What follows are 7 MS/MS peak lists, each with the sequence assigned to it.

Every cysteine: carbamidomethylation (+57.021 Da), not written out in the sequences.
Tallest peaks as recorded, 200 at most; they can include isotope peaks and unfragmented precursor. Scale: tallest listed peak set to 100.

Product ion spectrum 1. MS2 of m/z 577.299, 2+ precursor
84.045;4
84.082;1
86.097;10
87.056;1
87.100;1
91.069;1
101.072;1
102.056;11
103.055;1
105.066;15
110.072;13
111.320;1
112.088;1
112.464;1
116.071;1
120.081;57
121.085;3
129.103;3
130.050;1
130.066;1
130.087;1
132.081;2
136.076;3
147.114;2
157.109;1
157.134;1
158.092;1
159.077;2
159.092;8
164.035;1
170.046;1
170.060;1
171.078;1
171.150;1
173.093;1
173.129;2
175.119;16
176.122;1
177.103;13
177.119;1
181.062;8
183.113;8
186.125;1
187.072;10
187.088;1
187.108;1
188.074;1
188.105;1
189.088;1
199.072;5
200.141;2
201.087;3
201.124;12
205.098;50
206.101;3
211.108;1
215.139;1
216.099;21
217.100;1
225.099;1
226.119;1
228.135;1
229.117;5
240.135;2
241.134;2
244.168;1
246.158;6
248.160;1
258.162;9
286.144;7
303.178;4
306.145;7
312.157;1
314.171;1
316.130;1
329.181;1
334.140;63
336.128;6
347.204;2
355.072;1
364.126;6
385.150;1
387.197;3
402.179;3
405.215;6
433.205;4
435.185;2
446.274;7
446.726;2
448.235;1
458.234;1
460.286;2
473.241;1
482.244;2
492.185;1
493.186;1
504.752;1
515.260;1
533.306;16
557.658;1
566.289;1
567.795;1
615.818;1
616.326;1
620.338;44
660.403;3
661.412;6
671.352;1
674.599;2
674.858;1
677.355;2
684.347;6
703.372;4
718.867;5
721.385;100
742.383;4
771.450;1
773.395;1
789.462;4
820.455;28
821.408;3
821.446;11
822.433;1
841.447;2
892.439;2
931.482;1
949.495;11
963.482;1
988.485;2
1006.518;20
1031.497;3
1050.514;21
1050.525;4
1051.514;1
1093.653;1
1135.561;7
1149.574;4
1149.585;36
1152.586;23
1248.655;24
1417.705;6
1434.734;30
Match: FGEVTSSSLAR, probability 0.90
Explained peaks:
- 175.119: y1
- 246.158: y2
- 446.274: y4
- 533.306: y5
- 620.338: y6
- 721.385: y7
- 820.455: y8
- 949.495: y9
- 1006.518: y10
- 205.098: b2
- 334.140: b3
- 433.205: b4
- 157.109: y1-H2O
- 158.092: y1-NH3
- 703.372: y7-H2O
- 931.482: y9-H2O
- 187.088: b2-H2O
- 316.130: b3-H2O
- 177.103: a2
- 306.145: a3
- 405.215: a4
- 159.077: internal-GE-CO
- 171.078: internal-TS-H2O
- 173.129: internal-VT-CO
- 183.113: internal-VT-H2O
- 187.072: internal-GE
- 189.088: internal-TS
- 201.124: internal-VT
- 211.108: internal-EV-H2O
- 229.117: internal-EV
- 84.045: Imm-E-H2O
- 86.097: Imm-L/I
- 102.056: Imm-E
- 112.088: Imm-R-NH3
- 120.081: Imm-F
- 87.100: Imm-L/I+i
- 121.085: Imm-F+i
- 176.122: y1+i
- 188.074: internal-GE+i
- 206.101: b2+i

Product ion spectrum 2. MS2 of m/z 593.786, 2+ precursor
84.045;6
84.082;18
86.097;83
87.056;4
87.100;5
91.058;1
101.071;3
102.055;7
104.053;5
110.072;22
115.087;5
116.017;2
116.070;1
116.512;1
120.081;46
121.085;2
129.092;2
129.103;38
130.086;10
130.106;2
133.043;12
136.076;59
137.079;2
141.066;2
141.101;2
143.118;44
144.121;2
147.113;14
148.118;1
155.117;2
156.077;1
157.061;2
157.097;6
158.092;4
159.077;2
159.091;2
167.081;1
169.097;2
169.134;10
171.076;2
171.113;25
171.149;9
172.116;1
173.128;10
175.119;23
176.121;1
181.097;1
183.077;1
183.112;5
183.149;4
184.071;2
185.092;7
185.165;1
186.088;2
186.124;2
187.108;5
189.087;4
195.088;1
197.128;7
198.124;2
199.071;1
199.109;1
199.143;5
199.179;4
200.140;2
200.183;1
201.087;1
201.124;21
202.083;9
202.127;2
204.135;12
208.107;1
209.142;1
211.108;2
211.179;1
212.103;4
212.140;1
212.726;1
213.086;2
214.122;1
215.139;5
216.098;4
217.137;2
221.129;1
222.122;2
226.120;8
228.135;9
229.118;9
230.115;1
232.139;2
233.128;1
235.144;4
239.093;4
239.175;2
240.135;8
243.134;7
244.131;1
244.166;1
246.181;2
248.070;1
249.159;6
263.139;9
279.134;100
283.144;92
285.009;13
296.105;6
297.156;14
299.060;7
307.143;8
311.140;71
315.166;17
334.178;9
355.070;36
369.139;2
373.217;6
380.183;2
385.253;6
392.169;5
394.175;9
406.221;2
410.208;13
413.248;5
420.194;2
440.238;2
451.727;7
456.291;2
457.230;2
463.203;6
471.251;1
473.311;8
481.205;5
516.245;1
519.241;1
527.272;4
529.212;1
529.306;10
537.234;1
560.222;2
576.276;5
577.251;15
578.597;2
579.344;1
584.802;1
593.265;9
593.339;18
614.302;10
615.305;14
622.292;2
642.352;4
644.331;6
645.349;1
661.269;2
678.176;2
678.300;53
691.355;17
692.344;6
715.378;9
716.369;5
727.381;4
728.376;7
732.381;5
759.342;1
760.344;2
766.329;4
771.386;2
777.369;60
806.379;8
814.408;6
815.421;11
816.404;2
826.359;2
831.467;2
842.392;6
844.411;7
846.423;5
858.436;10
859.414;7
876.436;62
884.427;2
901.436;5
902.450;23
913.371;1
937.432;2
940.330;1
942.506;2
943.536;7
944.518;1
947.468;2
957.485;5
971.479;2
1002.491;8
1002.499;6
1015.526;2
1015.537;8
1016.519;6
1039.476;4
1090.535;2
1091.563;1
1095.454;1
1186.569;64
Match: FYVVTNAGCR, probability 0.99
Explained peaks:
- 175.119: y1
- 392.169: y3
- 577.251: y5
- 678.300: y6
- 777.369: y7
- 876.436: y8
- 311.140: b2
- 410.208: b3
- 158.092: y1-NH3
- 560.222: y5-NH3
- 661.269: y6-NH3
- 760.344: y7-NH3
- 380.183: y7-H2O²⁺
- 859.414: y8-NH3
- 283.144: a2
- 1186.569: p
- 297.156: internal-VTN-H2O
- 315.166: internal-VTN
- 87.056: Imm-N
- 120.081: Imm-F
- 133.043: Imm-C(cam)
- 136.076: Imm-Y
- 121.085: Imm-F+i
- 137.079: Imm-Y+i
- 176.121: y1+i

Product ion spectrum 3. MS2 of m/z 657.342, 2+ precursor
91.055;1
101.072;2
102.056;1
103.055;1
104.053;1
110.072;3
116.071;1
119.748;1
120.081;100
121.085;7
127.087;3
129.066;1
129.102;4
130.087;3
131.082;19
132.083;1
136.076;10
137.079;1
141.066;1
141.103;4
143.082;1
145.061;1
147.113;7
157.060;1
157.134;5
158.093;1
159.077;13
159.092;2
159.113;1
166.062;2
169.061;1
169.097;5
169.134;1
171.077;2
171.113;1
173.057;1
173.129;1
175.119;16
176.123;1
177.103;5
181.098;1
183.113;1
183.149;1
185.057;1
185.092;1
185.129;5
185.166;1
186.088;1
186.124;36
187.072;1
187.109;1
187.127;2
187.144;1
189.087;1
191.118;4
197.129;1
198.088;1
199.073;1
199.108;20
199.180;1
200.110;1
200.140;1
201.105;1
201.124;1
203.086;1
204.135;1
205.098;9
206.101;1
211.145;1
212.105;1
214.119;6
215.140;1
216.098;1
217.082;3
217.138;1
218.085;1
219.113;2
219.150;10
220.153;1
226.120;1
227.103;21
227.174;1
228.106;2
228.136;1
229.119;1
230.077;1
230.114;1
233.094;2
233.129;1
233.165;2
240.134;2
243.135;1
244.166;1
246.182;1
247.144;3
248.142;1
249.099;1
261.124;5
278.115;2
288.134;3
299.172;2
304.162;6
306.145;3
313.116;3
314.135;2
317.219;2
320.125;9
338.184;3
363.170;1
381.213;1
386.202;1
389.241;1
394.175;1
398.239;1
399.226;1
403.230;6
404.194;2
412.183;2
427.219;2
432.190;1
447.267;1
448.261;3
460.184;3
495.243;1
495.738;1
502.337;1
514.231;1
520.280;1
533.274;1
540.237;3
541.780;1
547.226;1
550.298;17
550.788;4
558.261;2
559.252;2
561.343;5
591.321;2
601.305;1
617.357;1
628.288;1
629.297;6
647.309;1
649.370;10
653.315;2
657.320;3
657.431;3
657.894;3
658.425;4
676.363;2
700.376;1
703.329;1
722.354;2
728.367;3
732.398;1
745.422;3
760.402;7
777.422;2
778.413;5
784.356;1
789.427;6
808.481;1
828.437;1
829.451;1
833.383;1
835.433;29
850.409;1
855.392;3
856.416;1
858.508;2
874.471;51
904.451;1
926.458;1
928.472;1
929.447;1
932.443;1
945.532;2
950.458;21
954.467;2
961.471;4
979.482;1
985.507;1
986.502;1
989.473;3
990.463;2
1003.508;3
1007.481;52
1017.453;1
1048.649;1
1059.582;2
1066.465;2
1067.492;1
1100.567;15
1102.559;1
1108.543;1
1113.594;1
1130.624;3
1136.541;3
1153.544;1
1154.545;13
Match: NVPEPTDLMAVK, probability 0.99
Explained peaks:
- 147.113: y1
- 246.182: y2
- 317.219: y3
- 448.261: y4
- 561.343: y5
- 676.363: y6
- 777.422: y7
- 874.471: y8
- 1003.508: y9
- 1100.567: y10
- 550.788: y10²⁺
- 214.119: b2
- 129.102: y1-H2O
- 130.087: y1-NH3
- 985.507: y9-H2O
- 541.780: y10-H2O²⁺
- 591.321: y11-H2O²⁺
- 186.124: a2
- 314.135: internal-PTD
- 427.219: internal-PTDL
- 558.261: internal-PTDLM
- 629.297: internal-PTDLMA
- 653.315: internal-PEPTDL
- 102.056: Imm-E
- 104.053: Imm-M
- 187.127: a2+i
- 986.502: y9-H2O+i

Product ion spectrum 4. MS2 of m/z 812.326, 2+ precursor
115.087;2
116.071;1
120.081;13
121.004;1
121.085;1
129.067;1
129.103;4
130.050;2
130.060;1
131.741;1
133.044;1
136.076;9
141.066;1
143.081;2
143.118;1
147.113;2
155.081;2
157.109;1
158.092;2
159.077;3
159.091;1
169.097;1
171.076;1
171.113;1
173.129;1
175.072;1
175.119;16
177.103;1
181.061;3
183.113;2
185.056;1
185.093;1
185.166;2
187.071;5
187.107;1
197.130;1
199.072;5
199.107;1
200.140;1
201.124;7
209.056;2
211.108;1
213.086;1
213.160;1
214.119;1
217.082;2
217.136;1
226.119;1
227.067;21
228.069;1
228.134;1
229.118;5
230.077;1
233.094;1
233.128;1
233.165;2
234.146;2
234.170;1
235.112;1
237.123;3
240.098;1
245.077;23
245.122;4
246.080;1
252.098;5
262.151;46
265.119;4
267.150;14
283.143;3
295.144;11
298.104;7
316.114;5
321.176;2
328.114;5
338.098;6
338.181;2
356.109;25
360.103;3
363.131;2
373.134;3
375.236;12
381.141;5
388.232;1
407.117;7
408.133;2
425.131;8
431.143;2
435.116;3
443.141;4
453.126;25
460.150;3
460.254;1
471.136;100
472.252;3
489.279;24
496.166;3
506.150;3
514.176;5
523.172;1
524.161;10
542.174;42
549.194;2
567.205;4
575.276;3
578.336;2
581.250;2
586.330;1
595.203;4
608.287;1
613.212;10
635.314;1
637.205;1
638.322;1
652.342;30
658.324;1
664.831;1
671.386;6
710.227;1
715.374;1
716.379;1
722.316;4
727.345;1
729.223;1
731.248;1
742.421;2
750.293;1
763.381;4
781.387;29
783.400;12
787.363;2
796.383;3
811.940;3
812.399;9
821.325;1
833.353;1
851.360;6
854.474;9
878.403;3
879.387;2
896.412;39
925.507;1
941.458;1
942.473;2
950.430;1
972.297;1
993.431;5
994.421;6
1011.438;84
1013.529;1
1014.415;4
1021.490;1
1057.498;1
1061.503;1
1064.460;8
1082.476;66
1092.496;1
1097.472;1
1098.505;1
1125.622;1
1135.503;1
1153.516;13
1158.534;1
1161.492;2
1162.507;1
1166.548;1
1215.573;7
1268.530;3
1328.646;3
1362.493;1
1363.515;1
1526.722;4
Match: [-17.0265]-QDEDAADDEYNISR, probability 0.99
Explained peaks:
- 175.119: y1
- 262.151: y2
- 375.236: y3
- 489.279: y4
- 652.342: y5
- 781.387: y6
- 896.412: y7
- 1011.438: y8
- 1082.476: y9
- 1153.516: y10
- 1268.530: y11
- 227.067: b2
- 356.109: b3
- 471.136: b4
- 542.174: b5
- 613.212: b6
- 1362.493: b12
- 157.109: y1-H2O
- 158.092: y1-NH3
- 245.122: y2-NH3
- 472.252: y4-NH3
- 635.314: y5-NH3
- 763.381: y6-H2O
- 878.403: y7-H2O
- 879.387: y7-NH3
- 993.431: y8-H2O
- 994.421: y8-NH3
- 1064.460: y9-H2O
- 1135.503: y10-H2O
- 209.056: b2-H2O
- 338.098: b3-H2O
- 453.126: b4-H2O
- 524.161: b5-H2O
- 595.203: b6-H2O
- 710.227: b7-H2O
- 199.072: a2
- 328.114: a3
- 443.141: a4
- 514.176: a5
- 115.087: internal-AA-CO
- 143.081: internal-AA
- 159.077: internal-DA-CO
- 173.129: internal-IS-CO
- 183.113: internal-IS-H2O
- 187.071: internal-DA
- 200.140: internal-NI-CO
- 201.124: internal-IS
- 217.082: internal-DE-CO
- 228.134: internal-NI
- 245.077: internal-DE
- 298.104: internal-EDA-H2O
- 316.114: internal-EDA
- 360.103: internal-DED
- 373.134: internal-DAAD
- 431.143: internal-DEDA
- 136.076: Imm-Y
- 228.069: b2+i
- 246.080: internal-DE+i

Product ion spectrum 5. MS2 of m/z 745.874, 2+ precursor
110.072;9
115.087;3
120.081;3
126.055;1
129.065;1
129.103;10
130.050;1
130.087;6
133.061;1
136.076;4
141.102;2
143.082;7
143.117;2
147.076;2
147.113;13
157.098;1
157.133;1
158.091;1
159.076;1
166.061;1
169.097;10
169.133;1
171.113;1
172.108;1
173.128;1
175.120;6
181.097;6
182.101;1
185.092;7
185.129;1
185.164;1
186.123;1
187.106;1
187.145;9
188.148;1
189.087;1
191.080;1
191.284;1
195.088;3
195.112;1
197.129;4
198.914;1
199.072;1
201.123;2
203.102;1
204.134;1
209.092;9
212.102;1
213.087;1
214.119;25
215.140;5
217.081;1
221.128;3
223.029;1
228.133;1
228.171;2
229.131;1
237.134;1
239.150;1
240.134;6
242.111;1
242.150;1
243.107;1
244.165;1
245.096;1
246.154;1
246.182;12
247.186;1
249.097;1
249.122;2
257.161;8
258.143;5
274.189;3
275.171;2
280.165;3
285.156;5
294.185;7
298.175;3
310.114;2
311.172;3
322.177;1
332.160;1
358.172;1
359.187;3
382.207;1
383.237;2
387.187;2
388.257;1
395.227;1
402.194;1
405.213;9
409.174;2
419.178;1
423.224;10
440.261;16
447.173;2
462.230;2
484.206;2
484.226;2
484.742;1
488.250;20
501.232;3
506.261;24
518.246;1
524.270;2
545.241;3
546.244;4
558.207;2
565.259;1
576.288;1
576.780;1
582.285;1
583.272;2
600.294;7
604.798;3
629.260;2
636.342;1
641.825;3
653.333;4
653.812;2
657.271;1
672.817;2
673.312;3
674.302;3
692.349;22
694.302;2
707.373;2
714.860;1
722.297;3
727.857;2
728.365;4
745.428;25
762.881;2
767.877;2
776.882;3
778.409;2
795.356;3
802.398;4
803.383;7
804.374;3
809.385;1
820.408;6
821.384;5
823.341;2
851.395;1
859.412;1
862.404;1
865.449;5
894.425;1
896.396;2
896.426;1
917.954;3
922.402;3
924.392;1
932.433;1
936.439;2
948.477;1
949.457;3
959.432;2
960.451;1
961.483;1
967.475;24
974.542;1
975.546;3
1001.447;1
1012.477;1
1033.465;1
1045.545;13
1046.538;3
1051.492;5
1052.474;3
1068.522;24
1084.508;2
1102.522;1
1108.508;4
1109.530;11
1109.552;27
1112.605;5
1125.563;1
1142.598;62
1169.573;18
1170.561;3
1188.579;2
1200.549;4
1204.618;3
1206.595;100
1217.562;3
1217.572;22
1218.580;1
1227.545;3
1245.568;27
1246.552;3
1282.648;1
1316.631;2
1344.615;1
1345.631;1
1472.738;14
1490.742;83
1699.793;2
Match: [-17.0265]-QPLTTFQHDGHVK, probability 0.99
Explained peaks:
- 147.113: y1
- 246.182: y2
- 383.237: y3
- 440.261: y4
- 692.349: y6
- 820.408: y7
- 967.475: y8
- 1068.522: y9
- 1169.573: y10
- 1282.648: y11
- 641.825: y11²⁺
- 209.092: b2
- 322.177: b3
- 423.224: b4
- 524.270: b5
- 1051.492: b9
- 1108.508: b10
- 1245.568: b11
- 672.817: b12²⁺
- 129.103: y1-H2O
- 130.087: y1-NH3
- 228.171: y2-H2O
- 802.398: y7-H2O
- 803.383: y7-NH3
- 402.194: y7-NH3²⁺
- 949.457: y8-H2O
- 576.288: y10-H2O²⁺
- 576.780: y10-NH3²⁺
- 191.080: b2-H2O
- 405.213: b4-H2O
- 506.261: b5-H2O
- 653.333: b6-H2O
- 546.244: b10-NH3²⁺
- 1227.545: b11-H2O
- 181.097: a2
- 294.185: a3
- 395.227: a4
- 1217.572: a11
- 1490.742: p
- 310.114: internal-HDG
- 447.173: internal-HDGH
- 110.072: Imm-H
- 120.081: Imm-F
- 182.101: a2+i
- 247.186: y2+i
- 1218.580: a11+i

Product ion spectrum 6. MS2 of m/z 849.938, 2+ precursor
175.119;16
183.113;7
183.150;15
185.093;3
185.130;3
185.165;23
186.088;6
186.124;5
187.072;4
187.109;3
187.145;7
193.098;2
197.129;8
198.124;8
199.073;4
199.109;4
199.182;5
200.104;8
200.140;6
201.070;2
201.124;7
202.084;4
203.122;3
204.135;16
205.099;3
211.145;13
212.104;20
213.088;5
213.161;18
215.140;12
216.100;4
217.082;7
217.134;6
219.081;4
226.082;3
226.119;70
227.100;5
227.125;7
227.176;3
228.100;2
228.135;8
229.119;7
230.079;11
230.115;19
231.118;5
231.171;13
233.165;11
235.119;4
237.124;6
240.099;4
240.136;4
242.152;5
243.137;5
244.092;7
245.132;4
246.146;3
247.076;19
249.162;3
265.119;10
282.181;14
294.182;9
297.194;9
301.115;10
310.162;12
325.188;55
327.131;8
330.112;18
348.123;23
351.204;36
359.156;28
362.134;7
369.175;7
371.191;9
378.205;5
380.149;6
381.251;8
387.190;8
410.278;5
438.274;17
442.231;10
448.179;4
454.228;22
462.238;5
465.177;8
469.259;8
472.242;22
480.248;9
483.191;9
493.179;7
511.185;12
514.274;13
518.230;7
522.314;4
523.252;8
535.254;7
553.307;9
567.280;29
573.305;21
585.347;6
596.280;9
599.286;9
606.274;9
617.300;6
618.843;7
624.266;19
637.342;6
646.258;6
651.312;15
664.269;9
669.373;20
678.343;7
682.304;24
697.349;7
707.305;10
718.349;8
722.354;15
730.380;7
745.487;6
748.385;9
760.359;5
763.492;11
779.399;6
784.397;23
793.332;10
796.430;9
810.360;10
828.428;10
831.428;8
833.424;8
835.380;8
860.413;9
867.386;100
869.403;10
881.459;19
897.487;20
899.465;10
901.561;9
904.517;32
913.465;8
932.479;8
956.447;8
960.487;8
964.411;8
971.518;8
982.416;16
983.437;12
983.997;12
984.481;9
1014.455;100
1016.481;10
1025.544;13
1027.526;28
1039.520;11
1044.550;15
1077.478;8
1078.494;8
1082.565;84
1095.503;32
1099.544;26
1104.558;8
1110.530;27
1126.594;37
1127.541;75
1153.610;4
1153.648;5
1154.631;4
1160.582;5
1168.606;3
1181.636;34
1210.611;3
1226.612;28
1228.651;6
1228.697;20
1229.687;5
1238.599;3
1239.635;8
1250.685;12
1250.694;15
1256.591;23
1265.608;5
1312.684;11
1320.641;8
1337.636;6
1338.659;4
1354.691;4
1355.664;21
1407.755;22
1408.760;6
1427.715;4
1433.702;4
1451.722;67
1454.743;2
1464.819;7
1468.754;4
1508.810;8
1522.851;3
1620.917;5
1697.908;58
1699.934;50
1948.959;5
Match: LGTDMVGQIDSIFFR, probability 0.90
Explained peaks:
- 175.119: y1
- 469.259: y3
- 669.373: y5
- 784.397: y6
- 897.487: y7
- 1025.544: y8
- 1082.565: y9
- 1181.636: y10
- 1312.684: y11
- 1427.715: y12
- 387.190: b4
- 518.230: b5
- 617.300: b6
- 369.175: b4-H2O
- 599.286: b6-H2O

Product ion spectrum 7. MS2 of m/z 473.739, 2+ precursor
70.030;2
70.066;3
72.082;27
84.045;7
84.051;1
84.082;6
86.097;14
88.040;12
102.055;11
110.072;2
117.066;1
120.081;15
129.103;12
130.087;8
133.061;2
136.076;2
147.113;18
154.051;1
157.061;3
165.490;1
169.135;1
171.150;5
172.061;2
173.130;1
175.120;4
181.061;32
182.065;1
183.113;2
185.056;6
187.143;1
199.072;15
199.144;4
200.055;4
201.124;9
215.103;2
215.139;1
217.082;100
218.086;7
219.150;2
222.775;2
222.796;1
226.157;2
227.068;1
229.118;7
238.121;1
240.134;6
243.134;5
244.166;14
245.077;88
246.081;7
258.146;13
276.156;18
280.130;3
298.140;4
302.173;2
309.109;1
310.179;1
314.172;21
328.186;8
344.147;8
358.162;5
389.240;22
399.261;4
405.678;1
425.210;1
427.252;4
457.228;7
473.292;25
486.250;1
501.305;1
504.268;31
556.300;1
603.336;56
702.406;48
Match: DEVVDLEK, probability 0.99
Explained peaks:
- 147.113: y1
- 276.156: y2
- 389.240: y3
- 504.268: y4
- 603.336: y5
- 302.173: y5²⁺
- 702.406: y6
- 245.077: b2
- 344.147: b3
- 129.103: y1-H2O
- 130.087: y1-NH3
- 258.146: y2-H2O
- 227.068: b2-H2O
- 88.040: a1
- 217.082: a2
- 171.150: internal-VV-CO
- 199.144: internal-VV
- 201.124: internal-EV-CO
- 215.103: internal-VD
- 215.139: internal-LE-CO
- 229.118: internal-EV
- 243.134: internal-LE
- 310.179: internal-EVV-H2O
- 314.172: internal-VVD
- 328.186: internal-EVV
- 358.162: internal-DLE
- 457.228: internal-VDLE
- 72.082: Imm-V
- 84.045: Imm-E-H2O
- 84.082: Imm-K-NH3
- 86.097: Imm-L/I
- 102.055: Imm-E
- 218.086: a2+i
- 246.081: b2+i

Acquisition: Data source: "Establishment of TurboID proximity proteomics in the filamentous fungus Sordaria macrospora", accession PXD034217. This one is from Sordaria macrospora. The proteins underwent trypsin digestion. Instrument: Q Exactive HF. Processing: isotope clusters collapsed and converted to charge 1; other peaks left as measured.